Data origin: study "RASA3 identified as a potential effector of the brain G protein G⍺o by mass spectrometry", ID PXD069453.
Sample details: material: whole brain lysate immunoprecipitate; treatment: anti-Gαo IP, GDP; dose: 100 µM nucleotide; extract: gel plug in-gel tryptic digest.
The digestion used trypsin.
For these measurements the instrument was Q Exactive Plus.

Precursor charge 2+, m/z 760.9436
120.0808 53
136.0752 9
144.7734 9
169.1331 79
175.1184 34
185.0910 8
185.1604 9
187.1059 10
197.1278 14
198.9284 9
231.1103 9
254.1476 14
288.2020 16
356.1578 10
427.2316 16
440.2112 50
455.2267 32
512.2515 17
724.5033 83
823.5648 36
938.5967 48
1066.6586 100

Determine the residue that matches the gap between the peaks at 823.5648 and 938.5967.
Delta = 115.0319; match: aspartate (D) (residue mass 115.0269).

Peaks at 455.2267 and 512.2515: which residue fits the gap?
gap=57.0248; residue=glycine (G); residue mass=57.0215

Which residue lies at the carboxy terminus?
The residue is arginine (R).

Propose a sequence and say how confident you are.
(-17.03)-QFPVGADVPLLILR 99%

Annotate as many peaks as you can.
120.08 (F immonium); 169.13 (int PV-CO); 175.12 (y1); 197.13 (int PV); 231.11 (a2); 254.15 (int PVG); 288.20 (y2); 356.16 (b3); 427.23 (a4); 440.21 (int PVGAD); 455.23 (b4); 512.25 (b5); 724.50 (y6); 823.56 (y7); 938.60 (y8); 1066.66 (y10)

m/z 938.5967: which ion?
What appears at m/z 938.5967 is y8, namely the last 8 residues (DVPLLILR), charge 1+.

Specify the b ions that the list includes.
b3, b4 and b5.

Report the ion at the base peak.
Peak m/z 1066.6586 -> y10: the last 10 residues (GADVPLLILR), charge 1+.